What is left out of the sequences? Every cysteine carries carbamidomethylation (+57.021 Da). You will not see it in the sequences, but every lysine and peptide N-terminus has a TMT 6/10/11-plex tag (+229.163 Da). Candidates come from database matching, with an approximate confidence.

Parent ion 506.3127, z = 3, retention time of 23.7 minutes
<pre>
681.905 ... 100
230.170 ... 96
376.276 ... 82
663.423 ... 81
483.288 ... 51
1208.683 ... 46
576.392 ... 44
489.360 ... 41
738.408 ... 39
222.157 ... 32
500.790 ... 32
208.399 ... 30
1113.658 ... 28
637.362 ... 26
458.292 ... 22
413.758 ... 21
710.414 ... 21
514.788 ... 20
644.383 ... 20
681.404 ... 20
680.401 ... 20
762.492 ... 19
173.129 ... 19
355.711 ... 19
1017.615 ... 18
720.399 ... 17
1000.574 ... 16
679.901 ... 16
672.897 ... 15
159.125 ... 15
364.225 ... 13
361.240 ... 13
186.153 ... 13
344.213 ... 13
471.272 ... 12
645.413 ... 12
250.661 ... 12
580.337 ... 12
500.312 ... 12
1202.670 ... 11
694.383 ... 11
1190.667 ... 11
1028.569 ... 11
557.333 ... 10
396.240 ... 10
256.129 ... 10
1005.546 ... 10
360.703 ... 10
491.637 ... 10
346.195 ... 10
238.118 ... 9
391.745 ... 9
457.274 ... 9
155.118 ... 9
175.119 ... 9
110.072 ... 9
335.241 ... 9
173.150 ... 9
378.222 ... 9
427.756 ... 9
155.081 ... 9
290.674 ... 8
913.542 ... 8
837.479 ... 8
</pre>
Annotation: 376.276 [y1 +K]; 489.360 [y2 +L]; 576.392 [y3 +S]; 663.423 [y4 +S]; 762.492 [y5 +V]; 1017.615 [y8 +PGT]; 344.213 [b1 +N]; 500.312 [b2 +R]; 250.661 [b2 2+]; 378.222 [b5 2+ +PGT]; 427.756 [b6 2+ +V]; 471.272 [b7 2+ +S]; 1028.569 [b8 +S]; 514.788 [b8 2+]; 645.413 [y4-H2O]; 483.288 [b2-NH3]; 580.337 [b3-NH3]; 290.674 [b3-NH3 2+]; 637.362 [b4-NH3]; 738.408 [b5-NH3]; 837.479 [b6-NH3]; 1000.574 [a8]; 155.081 [int. PG]; 238.118 [int. PGT-H2O]; 256.129 [int. PGT]; 230.170 [cleaved tag]
Sequences that fit:
- NRPGTVSSLK	firm, 99%
Molecular formula: C60[13C]8H119N17[15N]2O19
Error: +1.6 ppm
Intensity explained: 49%
Backbone bonds with an ion: 7 of 9
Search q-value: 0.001
Protein match: Protein DEK (DEK, P35659)
Precursor neutral mass: 1515.916 Da
Cleavage: one end was not made by the enzyme
Order not shown by the fragments: P3-T5

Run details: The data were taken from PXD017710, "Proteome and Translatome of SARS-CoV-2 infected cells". Origin (species): Homo sapiens. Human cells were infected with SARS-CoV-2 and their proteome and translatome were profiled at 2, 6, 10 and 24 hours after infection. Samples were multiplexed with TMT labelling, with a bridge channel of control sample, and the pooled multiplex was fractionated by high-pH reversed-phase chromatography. Sample conditions: run type: fraction series; material: cells; fraction: 7. Protein digestion was performed with trypsin. Tandem mass spectra were obtained on Q Exactive HF by means of HCD fragmentation.